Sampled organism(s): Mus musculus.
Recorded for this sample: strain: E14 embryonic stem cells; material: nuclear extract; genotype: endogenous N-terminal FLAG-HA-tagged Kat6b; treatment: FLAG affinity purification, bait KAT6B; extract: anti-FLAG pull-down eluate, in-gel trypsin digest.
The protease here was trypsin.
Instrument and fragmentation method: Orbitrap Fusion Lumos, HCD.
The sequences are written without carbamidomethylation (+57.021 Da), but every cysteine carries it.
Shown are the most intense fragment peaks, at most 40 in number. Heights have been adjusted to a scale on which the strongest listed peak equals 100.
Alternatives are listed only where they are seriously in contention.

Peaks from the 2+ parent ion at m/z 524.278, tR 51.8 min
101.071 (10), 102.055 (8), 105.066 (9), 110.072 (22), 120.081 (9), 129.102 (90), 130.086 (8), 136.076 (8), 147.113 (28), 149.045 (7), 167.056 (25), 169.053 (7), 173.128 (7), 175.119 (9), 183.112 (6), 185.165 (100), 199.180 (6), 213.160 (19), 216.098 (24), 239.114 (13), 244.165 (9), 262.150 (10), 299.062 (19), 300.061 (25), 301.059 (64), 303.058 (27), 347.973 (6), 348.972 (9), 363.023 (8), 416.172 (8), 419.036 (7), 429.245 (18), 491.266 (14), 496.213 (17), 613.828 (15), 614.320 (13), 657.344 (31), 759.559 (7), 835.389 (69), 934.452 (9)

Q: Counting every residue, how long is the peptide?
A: A total of 9 residues.

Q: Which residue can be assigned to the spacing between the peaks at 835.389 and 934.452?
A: Gap: 99.063 | Match: valine (V) | Residue mass: 99.068

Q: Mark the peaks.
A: 147.113 y1+ | 491.266 y4+ | 835.389 y7+ | 934.452 y8+ | 213.160 b2+ | 129.102 y1-H2O+ | 130.086 y1-NH3+ | 185.165 a2+ | 101.071 imm. Q | 102.055 imm. E

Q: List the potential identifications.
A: LVSQEAWSK
Estimated probability: 98%

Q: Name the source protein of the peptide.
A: Ubiquitin carboxyl-terminal hydrolase 48 (Usp48, Q3V0C5), residues 665 to 673.

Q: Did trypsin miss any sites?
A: Zero missed sites.

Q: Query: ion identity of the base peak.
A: That's a2+ at m/z 185.165, in other words the first 2 residues (LV), charge 1+, minus CO.